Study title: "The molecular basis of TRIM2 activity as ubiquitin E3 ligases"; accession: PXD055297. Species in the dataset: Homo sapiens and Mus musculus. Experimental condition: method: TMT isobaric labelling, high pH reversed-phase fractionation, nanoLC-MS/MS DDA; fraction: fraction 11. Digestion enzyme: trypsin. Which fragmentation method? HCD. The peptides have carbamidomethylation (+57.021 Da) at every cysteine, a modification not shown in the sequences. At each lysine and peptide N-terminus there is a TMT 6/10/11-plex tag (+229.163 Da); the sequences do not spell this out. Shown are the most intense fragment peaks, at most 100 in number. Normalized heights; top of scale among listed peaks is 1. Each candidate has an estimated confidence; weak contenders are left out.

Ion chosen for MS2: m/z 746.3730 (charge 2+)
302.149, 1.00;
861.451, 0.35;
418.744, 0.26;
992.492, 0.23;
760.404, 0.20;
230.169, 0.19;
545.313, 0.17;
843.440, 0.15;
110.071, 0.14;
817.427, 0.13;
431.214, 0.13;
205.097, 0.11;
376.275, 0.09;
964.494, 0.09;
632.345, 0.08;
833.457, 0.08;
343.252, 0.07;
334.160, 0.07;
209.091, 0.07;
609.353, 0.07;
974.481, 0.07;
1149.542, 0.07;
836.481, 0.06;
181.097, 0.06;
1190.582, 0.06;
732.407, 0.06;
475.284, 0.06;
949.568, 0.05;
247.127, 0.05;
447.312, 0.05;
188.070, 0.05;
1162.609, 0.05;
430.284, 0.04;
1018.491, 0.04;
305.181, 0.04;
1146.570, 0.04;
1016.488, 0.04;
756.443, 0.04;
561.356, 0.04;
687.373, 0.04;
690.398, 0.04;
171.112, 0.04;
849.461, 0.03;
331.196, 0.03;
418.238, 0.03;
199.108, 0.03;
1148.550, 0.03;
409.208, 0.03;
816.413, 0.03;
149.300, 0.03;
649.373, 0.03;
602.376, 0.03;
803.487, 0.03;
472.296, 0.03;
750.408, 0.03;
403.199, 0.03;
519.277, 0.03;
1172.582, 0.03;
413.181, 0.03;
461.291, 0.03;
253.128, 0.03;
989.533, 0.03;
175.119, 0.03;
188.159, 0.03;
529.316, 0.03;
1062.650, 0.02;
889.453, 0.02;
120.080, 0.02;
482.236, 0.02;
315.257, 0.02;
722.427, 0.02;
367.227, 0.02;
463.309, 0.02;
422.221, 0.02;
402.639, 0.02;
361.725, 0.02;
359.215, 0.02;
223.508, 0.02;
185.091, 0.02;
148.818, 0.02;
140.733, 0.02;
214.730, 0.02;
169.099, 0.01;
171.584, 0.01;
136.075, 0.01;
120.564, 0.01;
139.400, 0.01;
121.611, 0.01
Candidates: {"LSDSQTMPTPW": "confident"}
Formula: C63[13C]4H103N14[15N]O21S; Precursor mass error: +2.4 ppm; Bonds covered: 10 of 10; Organism: Mus musculus; Neutral mass: 1490.731 Da; Cleavage: one end was not made by the enzyme; Residues whose order the peaks leave open: none
Peak labels: 171.112 is PT-CO internal | 181.097 is PT-H2O internal | 199.108 is PT internal | 205.097 is y1 | 230.169 is tag ion | 302.149 is y2 | 315.257 is a1 | 343.252 is b1 | 403.199 is y3 | 430.284 is b2 | 482.236 is y4-H2O | 545.313 is b3 | 632.345 is b4 | 732.407 is a5 | 760.404 is b5 | 833.457 is a6 | 843.440 is b6-H2O | 861.451 is b6 | 964.494 is a7 | 974.481 is b7-H2O | 992.492 is b7 | 1172.582 is b9-H2O | 1190.582 is b9